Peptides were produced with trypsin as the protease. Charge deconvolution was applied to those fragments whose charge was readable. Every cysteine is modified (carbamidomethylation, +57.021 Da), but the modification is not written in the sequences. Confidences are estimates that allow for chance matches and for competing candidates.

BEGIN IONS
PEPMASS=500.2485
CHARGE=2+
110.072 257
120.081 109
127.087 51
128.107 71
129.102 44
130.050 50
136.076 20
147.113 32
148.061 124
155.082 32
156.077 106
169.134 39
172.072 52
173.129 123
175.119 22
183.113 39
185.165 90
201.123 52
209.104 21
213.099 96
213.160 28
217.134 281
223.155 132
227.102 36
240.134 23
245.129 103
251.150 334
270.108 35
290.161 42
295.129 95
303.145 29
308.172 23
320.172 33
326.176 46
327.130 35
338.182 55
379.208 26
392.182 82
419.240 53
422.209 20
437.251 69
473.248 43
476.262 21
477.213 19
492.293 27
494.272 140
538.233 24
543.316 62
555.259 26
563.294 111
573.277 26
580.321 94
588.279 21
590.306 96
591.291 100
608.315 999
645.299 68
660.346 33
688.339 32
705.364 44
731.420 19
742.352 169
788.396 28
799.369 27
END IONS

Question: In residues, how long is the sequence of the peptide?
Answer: Number of residues: 9.

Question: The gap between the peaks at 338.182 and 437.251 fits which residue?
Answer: The residue mass of valine (V) is 99.068, which matches the gap of 99.069.

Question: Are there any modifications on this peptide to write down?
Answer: The answer is no.

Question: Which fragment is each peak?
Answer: [(148.061, "y1 +E"), (295.129, "y2 +F"), (392.182, "y3 +P"), (251.150, "b2 +HL"), (338.182, "b3 +S"), (437.251, "b4 +V"), (494.272, "b5 +G"), (608.315, "b6 +N"), (705.364, "b7 +P"), (130.050, "y1-H2O"), (320.172, "b3-H2O"), (419.240, "b4-H2O"), (476.262, "b5-H2O"), (590.306, "b6-H2O"), (591.291, "b6-NH3"), (688.339, "b7-NH3"), (223.155, "a2"), (580.321, "a6"), (172.072, "internal GN"), (173.129, "internal LS-CO"), (183.113, "internal LS-H2O"), (201.123, "internal LS"), (217.134, "internal PF-CO"), (245.129, "internal PF"), (110.072, "imm(H)"), (120.081, "imm(F)")]

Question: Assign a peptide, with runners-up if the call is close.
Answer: HLSVGNPFE [0.99]

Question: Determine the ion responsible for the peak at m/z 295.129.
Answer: The identity of the m/z 295.129 peak is y2: the last 2 residues (FE), charge 1+.

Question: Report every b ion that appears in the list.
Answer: b2, b3, b4, b5, b6 and b7.

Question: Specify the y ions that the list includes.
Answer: y1, y2 and y3.

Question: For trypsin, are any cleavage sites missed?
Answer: The peptide contains none.